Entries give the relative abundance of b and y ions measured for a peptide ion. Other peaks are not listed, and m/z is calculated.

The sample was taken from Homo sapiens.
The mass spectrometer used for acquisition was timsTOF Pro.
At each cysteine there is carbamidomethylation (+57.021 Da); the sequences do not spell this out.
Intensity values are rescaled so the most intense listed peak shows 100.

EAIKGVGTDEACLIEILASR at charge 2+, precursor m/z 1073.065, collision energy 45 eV
262.151 87 y2
314.171 32 b3
333.188 100 y3
442.266 30 b4
446.272 58 y4
499.287 44 b5
598.356 11 b6
655.377 31 b7
688.399 11 y6
756.425 59 b8
801.483 47 y7
871.452 67 b9
1000.495 58 b10
1071.532 27 b11
1074.598 81 y9
1145.635 27 y10
1547.773 12 y14

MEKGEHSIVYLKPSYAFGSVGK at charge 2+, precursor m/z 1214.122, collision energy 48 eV
447.256 98 y5
575.249 17 b5
594.325 100 y6
665.362 21 y7
712.308 57 b6
912.424 24 b8
1011.493 40 b9
1012.510 52 y10
1140.605 24 y11
1253.689 43 y12
1415.735 50 b12

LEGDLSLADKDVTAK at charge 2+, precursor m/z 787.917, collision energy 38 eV
218.150 38 y2
243.134 67 b2
319.198 51 y3
415.182 62 b4
418.266 50 y4
528.266 9 b5
533.293 9 y5
615.298 57 b6
661.388 71 y6
728.383 68 b7
776.415 100 y7
847.452 45 y8
914.447 41 b9
960.536 62 y9
1042.542 9 b10
1047.568 61 y10
1157.568 64 b11
1160.652 28 y11
1275.679 26 y12
1332.701 20 y13
1428.722 9 b14

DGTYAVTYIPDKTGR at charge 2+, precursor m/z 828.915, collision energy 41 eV
274.103 34 b3
333.188 15 y3
437.167 71 b4
461.283 65 y4
508.204 77 b5
576.310 37 y5
607.272 35 b6
673.363 100 y6
708.320 37 b7
786.447 31 y7
949.510 51 y8
1050.558 40 y9
1149.626 16 y10
1220.663 33 y11
1383.727 13 y12
1482.711 43 b14

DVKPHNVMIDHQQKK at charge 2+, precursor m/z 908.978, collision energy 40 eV
343.198 70 b3
668.384 23 y5
783.411 88 y6
1027.535 81 y8
1034.545 100 b9
1149.572 77 b10

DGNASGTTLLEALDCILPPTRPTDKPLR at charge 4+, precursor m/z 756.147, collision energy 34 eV
287.099 18 b3
288.203 26 y2
358.136 28 b4
445.168 14 b5
502.189 5 b6
513.351 40 y4
590.844 4 y10++
603.237 21 b7
639.370 100 y11++
695.912 46 y12++
704.285 13 b8
752.454 37 y13++
817.369 26 b9
826.478 26 y7
832.469 34 y14++
889.983 42 y15++
930.453 25 b10
946.525 20 y16++
982.043 17 y17++
1046.565 31 y18++
1059.495 29 b11
1103.107 4 y19++
1130.532 15 b12
1159.649 15 y20++
1210.172 17 y21++
1260.696 14 y22++
1358.643 16 b14

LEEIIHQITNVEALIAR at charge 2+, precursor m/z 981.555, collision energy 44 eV
359.240 67 y3
372.177 100 b3
485.261 93 b4
543.361 83 y5
598.345 22 b5
735.404 10 b6
771.472 11 y7
863.462 48 b7
885.515 13 y8
976.546 30 b8
986.563 12 y9
1227.706 23 y11
1290.705 25 b11
1364.765 22 y12
1419.748 33 b12

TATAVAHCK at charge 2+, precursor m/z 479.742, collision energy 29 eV
307.143 43 y2
345.177 41 b4
444.202 90 y3
515.240 96 y4
614.308 100 y5
652.341 42 b7
685.345 54 y6
786.393 94 y7
857.430 36 y8